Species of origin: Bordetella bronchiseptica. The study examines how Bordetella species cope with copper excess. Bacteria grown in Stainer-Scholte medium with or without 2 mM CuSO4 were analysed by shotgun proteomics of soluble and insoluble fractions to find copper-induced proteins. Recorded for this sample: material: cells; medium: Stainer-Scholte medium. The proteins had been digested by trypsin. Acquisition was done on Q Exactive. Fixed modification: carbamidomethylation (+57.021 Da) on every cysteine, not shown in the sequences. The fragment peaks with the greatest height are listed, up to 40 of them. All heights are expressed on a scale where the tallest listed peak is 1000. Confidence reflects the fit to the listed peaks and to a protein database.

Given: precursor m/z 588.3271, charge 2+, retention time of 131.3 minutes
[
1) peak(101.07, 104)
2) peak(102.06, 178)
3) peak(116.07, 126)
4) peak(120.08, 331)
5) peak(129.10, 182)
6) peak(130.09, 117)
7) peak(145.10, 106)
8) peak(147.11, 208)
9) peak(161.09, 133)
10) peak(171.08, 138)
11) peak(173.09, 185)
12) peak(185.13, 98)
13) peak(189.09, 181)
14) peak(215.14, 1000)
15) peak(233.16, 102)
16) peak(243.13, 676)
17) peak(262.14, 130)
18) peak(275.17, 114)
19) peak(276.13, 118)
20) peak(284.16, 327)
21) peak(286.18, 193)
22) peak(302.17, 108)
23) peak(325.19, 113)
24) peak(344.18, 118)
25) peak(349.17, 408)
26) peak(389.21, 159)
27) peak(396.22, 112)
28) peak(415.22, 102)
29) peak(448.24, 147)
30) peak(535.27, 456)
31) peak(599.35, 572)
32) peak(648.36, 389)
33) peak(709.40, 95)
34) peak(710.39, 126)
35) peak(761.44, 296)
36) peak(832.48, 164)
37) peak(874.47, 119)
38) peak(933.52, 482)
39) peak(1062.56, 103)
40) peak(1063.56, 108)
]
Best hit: IETALLSVSDK (0.99)
Mods: none
Chemical formula: C51H90N12O19
Error: -4.1 ppm
Cleavages seen: 10 of 10
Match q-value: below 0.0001
Source protein: Bifunctional purine biosynthesis protein PurH (purH, A0ABR4RB19)
Location: 3-13
Taxon: Bordetella bronchiseptica
Order not shown by the fragments: none
Peak identities: 215.14 [a2], 243.13 [b2], 933.52 [y9], 535.27 [y5], 349.17 [y3], 648.36 [y6], 761.44 [y7], 147.11 [y1], 286.18 [int TAL], 173.09 [int TA], 129.10 [y1-H2O], 102.06 [imm(E)], 832.48 [y8], 448.24 [y4], 262.14 [y2], 344.18 [b3], 130.09 [y1-NH3], 1063.56 [y10 iso1], 145.10 [int TA-CO], 1062.56 [y10], 415.22 [b4], 185.13 [int AL]
Likely also present: STLFQPLNAGK (2+), giving 189.09 [b2], 275.17 [y3], 302.17 [b3], 389.21 [y4], 599.35 [y6], 874.47 [y8]